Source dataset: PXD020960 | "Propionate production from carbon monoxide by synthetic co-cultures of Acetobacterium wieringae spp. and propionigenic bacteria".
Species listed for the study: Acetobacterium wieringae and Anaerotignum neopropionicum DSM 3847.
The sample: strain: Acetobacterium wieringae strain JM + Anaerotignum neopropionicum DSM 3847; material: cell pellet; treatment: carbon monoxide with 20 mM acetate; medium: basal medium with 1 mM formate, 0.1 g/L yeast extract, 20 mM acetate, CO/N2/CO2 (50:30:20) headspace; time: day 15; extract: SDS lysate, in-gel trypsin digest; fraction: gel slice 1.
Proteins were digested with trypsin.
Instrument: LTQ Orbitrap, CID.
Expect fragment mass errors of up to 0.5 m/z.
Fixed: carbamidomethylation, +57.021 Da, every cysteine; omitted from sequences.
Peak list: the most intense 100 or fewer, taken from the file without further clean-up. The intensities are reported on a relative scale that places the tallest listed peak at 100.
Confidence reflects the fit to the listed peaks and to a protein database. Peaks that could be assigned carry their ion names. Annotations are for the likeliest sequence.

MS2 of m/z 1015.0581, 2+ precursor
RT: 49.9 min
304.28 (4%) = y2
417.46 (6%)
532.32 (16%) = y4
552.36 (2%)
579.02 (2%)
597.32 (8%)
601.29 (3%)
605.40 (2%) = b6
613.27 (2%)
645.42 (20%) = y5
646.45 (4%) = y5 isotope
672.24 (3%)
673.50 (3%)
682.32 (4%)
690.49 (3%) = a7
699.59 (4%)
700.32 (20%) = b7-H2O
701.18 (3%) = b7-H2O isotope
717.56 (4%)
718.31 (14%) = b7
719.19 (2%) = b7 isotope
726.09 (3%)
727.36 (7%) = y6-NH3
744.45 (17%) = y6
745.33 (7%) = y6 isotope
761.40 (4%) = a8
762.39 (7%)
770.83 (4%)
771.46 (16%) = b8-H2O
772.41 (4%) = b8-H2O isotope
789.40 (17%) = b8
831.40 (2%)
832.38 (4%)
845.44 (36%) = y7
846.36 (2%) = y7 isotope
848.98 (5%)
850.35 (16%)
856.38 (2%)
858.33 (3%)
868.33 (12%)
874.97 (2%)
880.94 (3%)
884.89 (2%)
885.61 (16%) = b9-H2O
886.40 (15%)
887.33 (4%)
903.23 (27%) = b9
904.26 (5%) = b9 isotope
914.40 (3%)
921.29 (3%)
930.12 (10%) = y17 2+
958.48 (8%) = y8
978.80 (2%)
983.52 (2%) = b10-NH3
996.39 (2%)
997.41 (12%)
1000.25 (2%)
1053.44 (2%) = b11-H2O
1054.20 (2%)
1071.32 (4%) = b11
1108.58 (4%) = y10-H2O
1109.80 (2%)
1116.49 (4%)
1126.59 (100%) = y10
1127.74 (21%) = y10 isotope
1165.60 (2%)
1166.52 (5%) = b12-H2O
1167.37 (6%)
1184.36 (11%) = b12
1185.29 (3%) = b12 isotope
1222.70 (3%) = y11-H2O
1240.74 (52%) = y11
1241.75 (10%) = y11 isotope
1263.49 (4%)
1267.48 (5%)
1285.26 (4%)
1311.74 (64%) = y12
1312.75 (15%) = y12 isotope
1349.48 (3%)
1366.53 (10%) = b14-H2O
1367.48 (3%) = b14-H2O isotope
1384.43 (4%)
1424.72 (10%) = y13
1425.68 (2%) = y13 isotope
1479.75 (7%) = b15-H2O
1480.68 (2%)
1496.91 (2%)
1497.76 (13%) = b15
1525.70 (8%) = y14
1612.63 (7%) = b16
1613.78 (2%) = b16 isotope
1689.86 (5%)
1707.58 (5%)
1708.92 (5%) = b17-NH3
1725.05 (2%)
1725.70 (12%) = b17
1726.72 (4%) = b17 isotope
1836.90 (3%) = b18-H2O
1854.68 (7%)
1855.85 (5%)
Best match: AVFGETIANPALTVLDIER [99%]
PTMs: none
Molecular formula: C91H149N23O29
Calculated monoisotopic mass: 2028.0892 Da
Mass error: +6.2 ppm
Share of listed intensity explained: 75%
From protein: Methionine gamma-lyase (mdeA_1, A0A136WFP8)
Position in protein: 150-168
Observed mass: 2028.102 Da